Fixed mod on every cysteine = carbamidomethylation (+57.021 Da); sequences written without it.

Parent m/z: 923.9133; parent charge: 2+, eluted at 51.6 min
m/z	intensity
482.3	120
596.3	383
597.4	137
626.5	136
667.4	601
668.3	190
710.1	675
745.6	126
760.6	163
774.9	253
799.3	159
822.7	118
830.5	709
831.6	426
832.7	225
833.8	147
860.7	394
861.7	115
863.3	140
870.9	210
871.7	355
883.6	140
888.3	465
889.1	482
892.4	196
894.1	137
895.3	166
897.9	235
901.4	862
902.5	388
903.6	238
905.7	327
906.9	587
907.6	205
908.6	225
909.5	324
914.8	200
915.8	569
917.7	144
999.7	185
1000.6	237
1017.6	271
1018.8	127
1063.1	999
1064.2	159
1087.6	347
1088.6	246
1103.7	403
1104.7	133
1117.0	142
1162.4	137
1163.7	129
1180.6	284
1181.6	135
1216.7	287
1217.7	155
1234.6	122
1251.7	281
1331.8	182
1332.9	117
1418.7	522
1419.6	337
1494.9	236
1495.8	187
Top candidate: AIDEPSFSVAYANM(+15.99)CR [0.99]
Molecular formula: C78H119N21O27S2
Precursor mass error: +5.1 ppm
Cleavages seen: 9 of 15
Protein: Eukaryotic translation initiation factor 4 gamma 3 (Eif4g3, Q80XI3)
Residues: 794-809
Taxon: Mus musculus
Measured neutral mass: 1845.812 Da
Order taken from the database: A1-E4, P5-S6, M14-R16
Peaks accounted for:
ion	m/z
y7	901.4
y6	830.5
y12^2	710.1
y5	667.4
y12	1418.7
y6 iso1	831.6
y7 iso1	902.5
y4	596.3
y9	1087.6
y12 iso1	1419.6
b11	1180.6
b12	1251.7
b10	1017.6
y9 iso1	1088.6
y8	1000.6
p-H2O^2	914.8
y5 iso1	668.3
y4 iso1	597.4
b11 iso1	1181.6
y10	1234.6
y3	482.3

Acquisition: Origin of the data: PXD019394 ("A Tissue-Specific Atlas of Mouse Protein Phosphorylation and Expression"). The sample is from Mus musculus. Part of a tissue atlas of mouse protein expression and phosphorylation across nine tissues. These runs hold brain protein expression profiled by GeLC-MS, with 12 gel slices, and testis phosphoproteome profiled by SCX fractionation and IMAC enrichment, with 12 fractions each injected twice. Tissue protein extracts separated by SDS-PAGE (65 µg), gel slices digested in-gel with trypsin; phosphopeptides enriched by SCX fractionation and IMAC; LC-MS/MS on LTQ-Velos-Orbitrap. Digestion was done with trypsin. For these spectra the fragmentation method was CID. The fragment scans are low resolution (about ±0.5 m/z).